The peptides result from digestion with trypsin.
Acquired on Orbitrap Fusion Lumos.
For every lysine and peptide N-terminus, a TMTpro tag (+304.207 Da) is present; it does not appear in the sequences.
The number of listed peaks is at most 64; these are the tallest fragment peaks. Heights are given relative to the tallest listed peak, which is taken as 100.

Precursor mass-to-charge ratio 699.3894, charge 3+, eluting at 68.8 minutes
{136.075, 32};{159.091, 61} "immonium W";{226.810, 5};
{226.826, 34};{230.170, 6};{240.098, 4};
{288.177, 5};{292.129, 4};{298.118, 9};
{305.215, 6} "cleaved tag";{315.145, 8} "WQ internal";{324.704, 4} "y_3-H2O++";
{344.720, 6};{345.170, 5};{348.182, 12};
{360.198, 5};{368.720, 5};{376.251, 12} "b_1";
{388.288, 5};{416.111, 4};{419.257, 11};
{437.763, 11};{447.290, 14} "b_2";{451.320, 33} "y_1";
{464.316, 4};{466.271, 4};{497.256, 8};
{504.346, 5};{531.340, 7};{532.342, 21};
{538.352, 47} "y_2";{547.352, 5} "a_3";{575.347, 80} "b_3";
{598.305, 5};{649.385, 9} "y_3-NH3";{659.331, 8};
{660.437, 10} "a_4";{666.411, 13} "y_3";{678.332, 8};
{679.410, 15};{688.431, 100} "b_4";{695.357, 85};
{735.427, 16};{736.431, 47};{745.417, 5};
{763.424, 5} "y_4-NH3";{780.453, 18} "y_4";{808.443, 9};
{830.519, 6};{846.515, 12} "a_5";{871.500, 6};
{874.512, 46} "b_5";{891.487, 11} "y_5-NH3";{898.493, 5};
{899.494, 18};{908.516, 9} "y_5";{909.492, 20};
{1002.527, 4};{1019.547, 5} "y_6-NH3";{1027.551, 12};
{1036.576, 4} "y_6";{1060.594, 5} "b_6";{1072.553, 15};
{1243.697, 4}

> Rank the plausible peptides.
AAQIWWQQNQSK (very strong)
Likely also present: NIFGYQYTIPTHQGR, 3+, precursor 700.37. Ions: y_3 at 360.198; y_4 at 497.256; b_2 at 532.342; y_5 at 598.305; b_3 at 679.410; y_6 at 695.357; b_4 at 736.431; y_7 at 808.443; b_5 at 899.494; y_8 at 909.492; b_6 at 1027.551; y_9 at 1072.553